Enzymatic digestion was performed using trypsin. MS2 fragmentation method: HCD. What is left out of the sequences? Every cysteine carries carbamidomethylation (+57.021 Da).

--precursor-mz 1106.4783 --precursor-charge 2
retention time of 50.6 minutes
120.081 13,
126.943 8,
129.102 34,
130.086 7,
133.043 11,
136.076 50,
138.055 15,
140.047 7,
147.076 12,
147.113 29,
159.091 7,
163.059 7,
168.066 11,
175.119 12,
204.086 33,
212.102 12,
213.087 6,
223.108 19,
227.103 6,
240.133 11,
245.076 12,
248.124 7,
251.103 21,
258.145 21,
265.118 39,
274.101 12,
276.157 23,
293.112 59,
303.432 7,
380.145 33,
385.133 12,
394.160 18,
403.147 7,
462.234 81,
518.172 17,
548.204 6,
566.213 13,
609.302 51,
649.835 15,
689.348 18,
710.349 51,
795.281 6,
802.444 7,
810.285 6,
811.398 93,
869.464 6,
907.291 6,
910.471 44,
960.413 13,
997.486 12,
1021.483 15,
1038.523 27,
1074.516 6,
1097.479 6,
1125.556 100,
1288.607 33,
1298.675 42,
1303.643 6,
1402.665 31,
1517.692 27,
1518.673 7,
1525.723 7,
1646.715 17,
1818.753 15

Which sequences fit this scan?
YETGDEDNYSQVTTFWEK
Match confidence: strong, 90%

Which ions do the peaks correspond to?
immonium F at 120.081 | y_1-H2O at 129.102 | y_1-NH3 at 130.086 | immonium Y at 136.076 | y_1 at 147.113 | immonium W at 159.091 | int. YS-CO at 223.108 | int. DE at 245.076 | int. YS at 251.103 | y_2-H2O at 258.145 | a_2 at 265.118 | int. TGD at 274.101 | y_2 at 276.157 | b_2 at 293.112 | b_3 at 394.160 | int. ETGD at 403.147 | y_3 at 462.234 | b_5-H2O at 548.204 | b_5 at 566.213 | y_4 at 609.302 | y_5 at 710.349 | b_7 at 810.285 | y_6 at 811.398 | b_8-NH3 at 907.291 | y_7 at 910.471 | y_16++ at 960.413 | y_8-NH3 at 1021.483 | y_8 at 1038.523 | p-H2O++ at 1097.479 | y_9 at 1125.556 | y_10 at 1288.607 | y_11 at 1402.665 | y_12 at 1517.692 | y_13 at 1646.715 | y_15 at 1818.753

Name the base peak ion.
You are looking at y_9 at m/z 1125.556, which corresponds to the last 9 residues (SQVTTFWEK), charge 1+.

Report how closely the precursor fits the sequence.
Taking 1106.4713 as the calculated m/z, the error equals +6.3 ppm.

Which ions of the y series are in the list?
y1, y2, y3, y4, y5, y6, y7, y8, y9, y10, y11, y12, y13, y15 and y16.